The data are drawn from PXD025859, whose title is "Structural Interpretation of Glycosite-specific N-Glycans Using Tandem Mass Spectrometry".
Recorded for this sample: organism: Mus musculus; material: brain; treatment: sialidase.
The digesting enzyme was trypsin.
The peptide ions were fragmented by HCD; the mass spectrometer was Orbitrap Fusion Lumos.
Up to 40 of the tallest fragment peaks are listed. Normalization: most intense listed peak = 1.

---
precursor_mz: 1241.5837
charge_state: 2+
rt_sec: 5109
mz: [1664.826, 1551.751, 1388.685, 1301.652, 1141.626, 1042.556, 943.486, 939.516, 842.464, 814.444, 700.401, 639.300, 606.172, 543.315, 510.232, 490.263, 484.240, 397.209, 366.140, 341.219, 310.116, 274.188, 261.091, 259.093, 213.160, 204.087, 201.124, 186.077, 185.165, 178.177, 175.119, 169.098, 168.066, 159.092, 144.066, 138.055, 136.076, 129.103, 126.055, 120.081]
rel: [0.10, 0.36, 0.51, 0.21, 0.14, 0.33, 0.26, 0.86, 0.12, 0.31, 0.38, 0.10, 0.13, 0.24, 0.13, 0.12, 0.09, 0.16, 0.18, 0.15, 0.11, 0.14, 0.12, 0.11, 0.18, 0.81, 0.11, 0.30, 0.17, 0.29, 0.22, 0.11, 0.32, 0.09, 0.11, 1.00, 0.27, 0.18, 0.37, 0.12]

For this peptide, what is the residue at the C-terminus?
Arginine, written R.

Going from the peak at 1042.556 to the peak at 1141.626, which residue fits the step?
The gap amounts to 99.070; the matching residue is valine (V) at residue mass 99.068.

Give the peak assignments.
y(1) 175.119
y(2) 274.188
y(4) 490.263
y(6) 700.401
y(7) 814.444
y(8) 943.486
y(9) 1042.556
y(10) 1141.626
y(11) 1301.652
y(12) 1388.685
y(13) 1551.751
y(14) 1664.826
b(2) 213.160
a(2) 185.165
imm. Y 136.076

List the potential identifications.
{"VLMEDDDLYSC[Carbamidomethyl]VVENPISQ[Deamidated]VR": 0.98}

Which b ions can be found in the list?
b2.